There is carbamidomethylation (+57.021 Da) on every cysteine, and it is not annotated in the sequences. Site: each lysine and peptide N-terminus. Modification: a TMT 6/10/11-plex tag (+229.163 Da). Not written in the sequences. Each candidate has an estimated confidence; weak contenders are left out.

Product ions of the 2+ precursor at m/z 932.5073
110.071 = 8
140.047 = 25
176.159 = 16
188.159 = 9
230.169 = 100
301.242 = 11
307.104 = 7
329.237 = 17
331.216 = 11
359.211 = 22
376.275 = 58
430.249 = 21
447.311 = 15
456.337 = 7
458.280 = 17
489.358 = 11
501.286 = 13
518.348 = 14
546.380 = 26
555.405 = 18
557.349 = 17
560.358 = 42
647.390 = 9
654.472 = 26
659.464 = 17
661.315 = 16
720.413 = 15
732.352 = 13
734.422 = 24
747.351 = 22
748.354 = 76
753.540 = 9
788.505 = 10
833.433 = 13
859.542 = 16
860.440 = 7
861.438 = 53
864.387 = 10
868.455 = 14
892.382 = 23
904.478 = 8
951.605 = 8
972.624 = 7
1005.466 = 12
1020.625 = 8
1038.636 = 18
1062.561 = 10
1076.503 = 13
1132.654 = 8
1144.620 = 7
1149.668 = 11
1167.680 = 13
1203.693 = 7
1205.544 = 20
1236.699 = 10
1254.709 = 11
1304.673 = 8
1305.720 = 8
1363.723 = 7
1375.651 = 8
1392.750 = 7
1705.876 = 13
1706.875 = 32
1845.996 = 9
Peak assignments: 230.17 intact tag, 331.22 a1, 359.21 b1, 376.28 y1, 430.25 b2, 489.36 y2, 501.29 b3, 546.38 y3, 659.46 y4, 661.32 b4, 732.35 b5, 788.51 y5, 859.54 y6, 864.39 a6, 892.38 b6, 972.62 y7, 1005.47 b7, 1076.50 b8, 1132.65 y8, 1203.69 y9, 1205.54 b9, 1363.72 y10, 1375.65 b11
Interpretation: EAACACIAELGLK
Match confidence: 99%
Competing matches: none
PTMs: only the fixed ones
Theoretical neutral mass: 1863.0000 Da
Backbone bonds with an ion: 12 of 12
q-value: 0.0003
Protein match: Uncharacterized protein (NEMVEDRAFT_v1g222046, A7T431)
Observed mass: 1863.000 Da
Residues the ladder does not order: none

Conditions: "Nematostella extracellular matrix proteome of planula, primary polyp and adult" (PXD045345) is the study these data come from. Sample species: Nematostella vectensis. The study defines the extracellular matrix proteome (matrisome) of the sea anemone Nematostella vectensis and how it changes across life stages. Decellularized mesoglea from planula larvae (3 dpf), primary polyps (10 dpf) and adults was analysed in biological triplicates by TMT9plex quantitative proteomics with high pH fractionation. Recorded for this sample: material: decellularized mesoglea (extracellular matrix). The protease here was trypsin. Measured on Q Exactive.